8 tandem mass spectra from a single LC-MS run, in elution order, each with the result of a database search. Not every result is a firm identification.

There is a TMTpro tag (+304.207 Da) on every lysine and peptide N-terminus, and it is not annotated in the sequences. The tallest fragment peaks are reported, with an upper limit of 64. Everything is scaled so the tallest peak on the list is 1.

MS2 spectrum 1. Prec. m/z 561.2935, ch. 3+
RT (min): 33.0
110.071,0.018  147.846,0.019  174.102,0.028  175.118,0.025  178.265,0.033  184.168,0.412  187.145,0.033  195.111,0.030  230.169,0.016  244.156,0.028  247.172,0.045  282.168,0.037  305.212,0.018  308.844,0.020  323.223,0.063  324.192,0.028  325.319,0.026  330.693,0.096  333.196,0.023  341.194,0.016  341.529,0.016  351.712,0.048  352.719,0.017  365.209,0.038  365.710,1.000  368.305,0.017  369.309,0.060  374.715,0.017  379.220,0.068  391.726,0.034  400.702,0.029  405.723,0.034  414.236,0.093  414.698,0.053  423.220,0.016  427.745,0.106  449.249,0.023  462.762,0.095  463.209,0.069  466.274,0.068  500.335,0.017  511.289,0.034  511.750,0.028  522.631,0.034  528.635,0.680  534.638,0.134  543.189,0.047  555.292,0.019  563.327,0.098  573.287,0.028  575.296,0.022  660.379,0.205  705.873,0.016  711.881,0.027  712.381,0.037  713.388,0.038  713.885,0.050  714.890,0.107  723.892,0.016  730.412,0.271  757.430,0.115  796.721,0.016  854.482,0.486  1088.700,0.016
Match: REGT(ph)PPPPPPPR, near certain
Precursor error: -5.2 ppm
Observed mass: 1680.859 Da
Order not fixed by the main ion series: R1-G3
Peak labels:
ion	m/z
y1	175.118
int PP	195.111
y5(2+)	282.168
cleaved tag	305.212
b3(2+)	324.192
y6(2+)	330.693
b4-98(2+)	365.710
y7(2+)	379.220
b5-98(2+)	414.236
b4(2+)	414.698
y8(2+)	427.745
y4-17	449.249
b6-98(2+)	462.762
y4	466.274
b7-98(2+)	511.289
b6(2+)	511.750
p-98(3+)	528.635
p-18(3+)	555.292
y5	563.327
y6	660.379
b4-98	730.412
y7	757.430
y8	854.482

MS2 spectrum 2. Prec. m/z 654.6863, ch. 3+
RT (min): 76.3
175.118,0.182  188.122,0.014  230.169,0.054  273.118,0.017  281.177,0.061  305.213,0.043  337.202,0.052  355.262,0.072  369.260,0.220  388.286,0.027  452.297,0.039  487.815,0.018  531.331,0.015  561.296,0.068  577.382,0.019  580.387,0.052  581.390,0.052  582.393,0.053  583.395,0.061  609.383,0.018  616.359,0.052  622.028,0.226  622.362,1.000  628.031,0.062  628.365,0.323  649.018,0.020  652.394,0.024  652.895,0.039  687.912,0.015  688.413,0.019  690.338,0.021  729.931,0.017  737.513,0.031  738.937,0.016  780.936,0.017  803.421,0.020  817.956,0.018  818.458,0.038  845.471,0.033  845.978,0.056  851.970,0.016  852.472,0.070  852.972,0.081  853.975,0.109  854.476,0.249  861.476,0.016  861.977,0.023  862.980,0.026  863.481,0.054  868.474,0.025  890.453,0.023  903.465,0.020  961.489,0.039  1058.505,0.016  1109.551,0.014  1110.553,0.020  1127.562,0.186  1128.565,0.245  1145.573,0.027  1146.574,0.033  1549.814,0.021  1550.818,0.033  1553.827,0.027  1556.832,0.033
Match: KPS(ph)ASLEATVDR, near certain
Precursor error: -5.6 ppm
Observed mass: 1961.037 Da
Order not fixed by the main ion series: P2-S3, A8-D11
Peak labels:
ion	m/z
y1	175.118
y2-17	273.118
cleaved tag	305.213
b1(2+)	369.260
b3-98(2+)	452.297
b4-98(2+)	487.815
b5-98(2+)	531.331
y5	561.296
p-98(3+)	622.028
b7-98(2+)	652.394
b8-98(2+)	687.912
b8-98(2+) isotope	688.413
y6	690.338
b1	737.513
y7	803.421
y8	890.453
y9	961.489
y11-98	1127.562
y11-98 isotope	1128.565

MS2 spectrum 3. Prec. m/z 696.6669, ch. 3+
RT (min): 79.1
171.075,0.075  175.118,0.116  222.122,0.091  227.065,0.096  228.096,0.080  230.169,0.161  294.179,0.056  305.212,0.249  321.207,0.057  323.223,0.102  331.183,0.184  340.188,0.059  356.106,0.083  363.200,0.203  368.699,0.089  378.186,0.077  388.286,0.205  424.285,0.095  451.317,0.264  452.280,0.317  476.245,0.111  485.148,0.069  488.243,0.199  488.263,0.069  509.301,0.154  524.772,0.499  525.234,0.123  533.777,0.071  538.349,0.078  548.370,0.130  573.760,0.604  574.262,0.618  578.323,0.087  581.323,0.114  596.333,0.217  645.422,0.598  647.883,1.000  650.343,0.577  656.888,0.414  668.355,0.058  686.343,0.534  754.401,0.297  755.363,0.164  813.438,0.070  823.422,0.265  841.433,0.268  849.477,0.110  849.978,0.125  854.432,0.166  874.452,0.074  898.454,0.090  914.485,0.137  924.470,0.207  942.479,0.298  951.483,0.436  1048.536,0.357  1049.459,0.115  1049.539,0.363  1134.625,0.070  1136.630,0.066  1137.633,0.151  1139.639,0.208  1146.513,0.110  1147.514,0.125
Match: FGSTGSTPPVS(ph)PTPSER, near certain
Precursor error: -5.2 ppm
Observed mass: 2086.979 Da
Order not fixed by the main ion series: T4-G5, P9-S11, P12-T13, P14-E16
Peak labels:
ion	m/z
y1	175.118
int PPV	294.179
cleaved tag	305.212
y7-98(2+)	378.186
a1	424.285
b1	452.280
y9-98(2+)	476.245
y4	488.243
b2	509.301
y10-98(2+)	524.772
y9(2+)	525.234
y10(2+)	573.760
y10(2+) isotope	574.262
b3-18	578.323
b3	596.333
y6	686.343
b5	754.401
y7-98	755.363
a6	813.438
b6-18	823.422
b6	841.433
y8-98	854.432
a7	914.485
b7-18	924.470
b7	942.479
y9-98	951.483
y10-98	1048.536
y9	1049.459
y10-98 isotope	1049.539
y10	1146.513
y10 isotope	1147.514

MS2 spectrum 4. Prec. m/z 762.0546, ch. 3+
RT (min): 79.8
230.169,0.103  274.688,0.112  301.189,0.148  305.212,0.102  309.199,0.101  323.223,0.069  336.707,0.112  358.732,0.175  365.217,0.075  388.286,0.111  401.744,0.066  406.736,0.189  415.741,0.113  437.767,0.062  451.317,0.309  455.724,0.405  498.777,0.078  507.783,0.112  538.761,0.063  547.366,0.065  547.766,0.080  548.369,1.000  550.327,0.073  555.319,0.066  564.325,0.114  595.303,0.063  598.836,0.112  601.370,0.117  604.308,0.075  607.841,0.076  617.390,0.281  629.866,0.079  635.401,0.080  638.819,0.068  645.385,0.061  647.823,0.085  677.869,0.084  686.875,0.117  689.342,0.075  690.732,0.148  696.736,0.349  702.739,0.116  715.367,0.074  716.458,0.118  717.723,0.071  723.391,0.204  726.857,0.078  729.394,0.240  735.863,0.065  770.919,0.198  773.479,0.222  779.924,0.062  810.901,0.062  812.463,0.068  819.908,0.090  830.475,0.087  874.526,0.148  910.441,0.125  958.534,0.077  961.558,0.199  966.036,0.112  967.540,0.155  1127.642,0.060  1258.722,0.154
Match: RAS(ph)AGTPSLSTGVS(ph)PK, near certain
Precursor error: -4.5 ppm
Observed mass: 2283.142 Da
Order not fixed by the main ion series: R1-G12
Peak labels:
ion	m/z
y2(2+)	274.688
b3-98(2+)	301.189
cleaved tag	305.212
y3-98(2+)	309.199
b4-98(2+)	336.707
y4-98(2+)	358.732
b5-98(2+)	365.217
b6-98(2+)	415.741
y6-98(2+)	437.767
y1	451.317
b6-18(2+)	455.724
b8-98(2+)	507.783
b8-18(2+)	547.766
y2	548.369
b9-98(2+)	564.325
b3-98	601.370
b9-18(2+)	604.308
b10-98(2+)	607.841
y3-98	617.390
y10-98(2+)	629.866
b10-18(2+)	647.823
b12-98(2+)	686.875
y3	715.367
y4-98	716.458
b12-18(2+)	726.857
p-98(3+)	729.394
b12(2+)	735.863
y5-98	773.479
b14-98(2+)	819.908
b6-98	830.475
y6-98	874.526
b6-18	910.441
y7-98	961.558
b9-98	1127.642
y10-98	1258.722

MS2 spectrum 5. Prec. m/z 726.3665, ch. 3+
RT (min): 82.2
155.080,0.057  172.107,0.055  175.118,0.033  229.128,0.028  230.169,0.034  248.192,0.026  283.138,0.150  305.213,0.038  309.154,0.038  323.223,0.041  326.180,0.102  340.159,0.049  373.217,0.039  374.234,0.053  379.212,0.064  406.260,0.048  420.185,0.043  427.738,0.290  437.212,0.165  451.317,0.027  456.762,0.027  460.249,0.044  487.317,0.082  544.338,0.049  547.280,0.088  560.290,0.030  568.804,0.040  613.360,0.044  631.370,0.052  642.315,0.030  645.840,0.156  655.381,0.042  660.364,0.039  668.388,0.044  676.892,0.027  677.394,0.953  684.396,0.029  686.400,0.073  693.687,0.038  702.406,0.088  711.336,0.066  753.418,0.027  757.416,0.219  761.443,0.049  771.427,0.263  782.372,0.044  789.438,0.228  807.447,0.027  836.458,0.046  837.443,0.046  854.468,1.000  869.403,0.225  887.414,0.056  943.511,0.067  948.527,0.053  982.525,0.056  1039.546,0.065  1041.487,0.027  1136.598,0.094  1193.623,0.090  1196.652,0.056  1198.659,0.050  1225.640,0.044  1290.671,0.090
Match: S(ph)IGSASPGPGQPPLSSPTR, likely or S(ph)LGSASPGPGQPPLSSPTR, long shot
I/L variants: identical fragment masses.
Observed mass: 2176.078 Da
Peak labels, taking the likeliest candidate:
ion	m/z
int PG	155.080
y1	175.118
int PGQ	283.138
cleaved tag	305.213
int PGPG	309.154
int GPGQ	340.159
y3	373.217
y7(2+)	379.212
y8(2+)	427.738
int PGPGQ	437.212
y4	460.249
b2-98	487.317
b3-98	544.338
y5	547.280
y11-17(2+)	560.290
y11(2+)	568.804
b4-98	631.370
b3	642.315
y13(2+)	645.840
y6	660.364
b5-98	702.406
b4-18	711.336
y7	757.416
b5-18	782.372
b6-98	789.438
y8-18	836.458
y8-17	837.443
y8	854.468
b6-18	869.403
b6	887.414
b8-98	943.511
y9	982.525
y10	1039.546
b8	1041.487
y11	1136.598
y12	1193.623
b11-98	1225.640
y13	1290.671

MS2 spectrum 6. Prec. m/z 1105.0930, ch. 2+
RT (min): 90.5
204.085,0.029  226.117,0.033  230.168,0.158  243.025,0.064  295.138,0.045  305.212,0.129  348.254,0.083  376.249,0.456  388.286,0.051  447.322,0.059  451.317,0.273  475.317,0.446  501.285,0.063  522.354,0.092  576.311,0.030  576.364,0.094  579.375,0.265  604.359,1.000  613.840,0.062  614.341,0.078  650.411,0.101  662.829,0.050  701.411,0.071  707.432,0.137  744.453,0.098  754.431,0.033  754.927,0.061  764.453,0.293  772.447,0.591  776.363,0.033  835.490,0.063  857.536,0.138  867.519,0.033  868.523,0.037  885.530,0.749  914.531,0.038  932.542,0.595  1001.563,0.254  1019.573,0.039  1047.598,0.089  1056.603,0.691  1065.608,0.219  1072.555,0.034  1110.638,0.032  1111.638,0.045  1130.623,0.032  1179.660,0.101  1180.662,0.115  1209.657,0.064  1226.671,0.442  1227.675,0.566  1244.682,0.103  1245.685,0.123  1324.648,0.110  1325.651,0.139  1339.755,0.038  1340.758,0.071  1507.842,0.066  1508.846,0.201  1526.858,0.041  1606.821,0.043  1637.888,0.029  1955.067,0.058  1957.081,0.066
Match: AVEPALPQS(ph)PAGGAGAK, near certain
Precursor error: -3.9 ppm
Observed mass: 2208.171 Da
Order not fixed by the main ion series: P7-Q8
Peak labels:
ion	m/z
int PQ	226.117
cleaved tag	305.212
a1	348.254
b1	376.249
a2	447.322
y1	451.317
b2	475.317
y9-98(2+)	501.285
y2	522.354
a3	576.364
y3	579.375
b3	604.359
y11-98(2+)	613.840
y11-98(2+) isotope	614.341
y4	650.411
y11(2+)	662.829
b4	701.411
y5	707.432
a5	744.453
b5-18	754.431
y6	764.453
b5	772.447
y7	835.490
a6	857.536
b6-18	867.519
b6	885.530
y8	932.542
y9-98	1001.563
b8	1110.638
b9-98	1179.660
b9-98 isotope	1180.662
y11-98	1226.671
y11-98 isotope	1227.675
y11	1324.648
y11 isotope	1325.651
y12-98	1339.755
y14-98	1507.842

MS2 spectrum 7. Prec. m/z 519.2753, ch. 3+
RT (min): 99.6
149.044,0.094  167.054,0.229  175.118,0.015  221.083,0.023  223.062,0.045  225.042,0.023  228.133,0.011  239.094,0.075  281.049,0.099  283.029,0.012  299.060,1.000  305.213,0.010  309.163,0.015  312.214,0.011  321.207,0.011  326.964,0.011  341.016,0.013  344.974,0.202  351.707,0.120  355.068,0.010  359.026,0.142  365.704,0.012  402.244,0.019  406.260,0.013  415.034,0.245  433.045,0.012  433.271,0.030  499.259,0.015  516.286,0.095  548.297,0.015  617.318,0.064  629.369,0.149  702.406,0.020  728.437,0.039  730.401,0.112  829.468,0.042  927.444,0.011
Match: QDS(ph)LVINLNR, near certain
Precursor error: -3.3 ppm
Observed mass: 1554.804 Da
Order not fixed by the main ion series: S3-L4, L8-N9
Peak labels:
ion	m/z
y1	175.118
cleaved tag	305.213
y3	402.244
b1	433.271
y4-17	499.259
y4	516.286
b2	548.297
b3-98	617.318
y5	629.369
y6	728.437
b4-98	730.401
b5-98	829.468
b5	927.444

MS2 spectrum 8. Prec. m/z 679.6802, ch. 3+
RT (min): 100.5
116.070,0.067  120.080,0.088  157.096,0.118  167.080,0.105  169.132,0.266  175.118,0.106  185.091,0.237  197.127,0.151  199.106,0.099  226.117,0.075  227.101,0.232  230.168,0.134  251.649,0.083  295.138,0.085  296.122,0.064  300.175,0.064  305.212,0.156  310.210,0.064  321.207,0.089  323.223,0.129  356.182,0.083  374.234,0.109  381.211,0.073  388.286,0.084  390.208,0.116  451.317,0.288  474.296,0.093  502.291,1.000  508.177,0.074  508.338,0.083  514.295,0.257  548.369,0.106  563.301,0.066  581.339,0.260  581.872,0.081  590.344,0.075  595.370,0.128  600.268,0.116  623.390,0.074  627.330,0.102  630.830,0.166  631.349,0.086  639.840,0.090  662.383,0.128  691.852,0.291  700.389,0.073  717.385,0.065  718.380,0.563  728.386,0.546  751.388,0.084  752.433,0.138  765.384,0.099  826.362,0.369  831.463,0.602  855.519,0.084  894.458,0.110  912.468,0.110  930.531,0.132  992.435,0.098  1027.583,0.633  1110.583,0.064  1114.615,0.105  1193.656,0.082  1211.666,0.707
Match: S(ph)QPEPSPVLSQLSQR, near certain
Precursor error: -3.8 ppm
Observed mass: 2036.019 Da
Order not fixed by the main ion series: S1-Q2, P3-E4, Q11-L12, S13-Q14
Peak labels:
ion	m/z
int PS-28	157.096
int PS-18	167.080
int PV-28	169.132
y1	175.118
int PS	185.091
int PV	197.127
int PE-28	199.106
int QP	226.117
int PE	227.101
cleaved tag	305.212
int PVL	310.210
int PSPV	381.211
y3	390.208
b2-98	502.291
y9(2+)	514.295
b2	600.268
y5	631.349
y6	718.380
b4-98	728.386
b4	826.362
y7	831.463
b6-98	912.468
y8	930.531
b6-18	992.435
y9	1027.583
y10	1114.615
y11-18	1193.656
y11	1211.666

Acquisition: Sample conditions: fraction: 7. Enzymatic digestion was performed using trypsin. Fragmentation by HCD.